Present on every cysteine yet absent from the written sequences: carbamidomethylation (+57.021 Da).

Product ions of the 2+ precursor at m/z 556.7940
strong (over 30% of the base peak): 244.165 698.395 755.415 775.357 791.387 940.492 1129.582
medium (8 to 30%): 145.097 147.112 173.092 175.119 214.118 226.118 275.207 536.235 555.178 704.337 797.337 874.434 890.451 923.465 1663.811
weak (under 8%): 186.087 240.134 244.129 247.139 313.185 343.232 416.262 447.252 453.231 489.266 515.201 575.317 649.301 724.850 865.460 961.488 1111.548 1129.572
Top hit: TAGQGPGQLQR (firm, 99%)
Chemical formula: C45H77N17O16
Monoisotopic mass: 1111.5734 Da
Mass error: +0.0 ppm
Protein's organism: Homo sapiens
Peak assignments: a2 = 145.097 | b2 = 173.092 | y1 = 175.119 | y3 = 416.262 | y6 = 698.395 | y7 = 755.415 | y9-NH3 = 923.465 | y9 = 940.492

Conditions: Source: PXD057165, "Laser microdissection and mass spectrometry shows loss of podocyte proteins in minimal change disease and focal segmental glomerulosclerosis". Sample from Homo sapiens. Conditions of this sample: material: kidney glomeruli (laser-microdissected, FFPE biopsy); clinical group: membranous nephropathy. Enzymatic digestion was performed using trypsin. For these measurements the instrument was Q Exactive.